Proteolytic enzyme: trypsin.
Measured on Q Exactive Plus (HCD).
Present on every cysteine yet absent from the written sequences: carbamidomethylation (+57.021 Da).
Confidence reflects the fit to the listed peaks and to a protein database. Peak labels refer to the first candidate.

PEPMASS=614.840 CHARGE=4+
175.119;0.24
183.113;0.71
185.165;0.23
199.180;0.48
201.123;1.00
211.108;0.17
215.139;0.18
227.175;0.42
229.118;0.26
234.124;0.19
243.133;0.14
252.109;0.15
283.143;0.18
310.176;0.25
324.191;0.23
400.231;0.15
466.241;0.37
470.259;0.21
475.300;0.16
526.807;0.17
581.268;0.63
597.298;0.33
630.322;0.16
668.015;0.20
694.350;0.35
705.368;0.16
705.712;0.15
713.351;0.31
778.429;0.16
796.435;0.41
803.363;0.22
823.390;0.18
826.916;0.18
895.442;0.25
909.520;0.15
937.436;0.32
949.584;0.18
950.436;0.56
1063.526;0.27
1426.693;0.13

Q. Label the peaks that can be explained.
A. y2 +YK = 310.18; y7 = 950.44; y8 +L = 1063.53; y11++ +PQH = 713.35; y13++ +NL = 826.92; y14++ +H = 895.44; y14+++ = 597.30; y15+++ +V = 630.32; y16+++ +L = 668.02; y17+++ +L = 705.71; b2 +EV = 229.12; y4-H2O++ = 283.14; b2-H2O = 211.11; b3-H2O = 324.19; a2 = 201.12; int LL-CO = 199.18; int LL = 227.18; int HN = 252.11

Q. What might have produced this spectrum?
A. EVLLLVHNLPQHLFGYSWYK
Match confidence: 0.99
Next best: nothing close

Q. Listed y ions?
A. y2, y7, y8, y11, y13, y14, y15, y16 and y17.

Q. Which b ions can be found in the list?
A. b2.

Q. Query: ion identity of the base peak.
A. It is a2 at m/z 201.123: the first 2 residues (EV), charge 1+, minus CO.

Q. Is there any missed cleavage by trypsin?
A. No site was missed.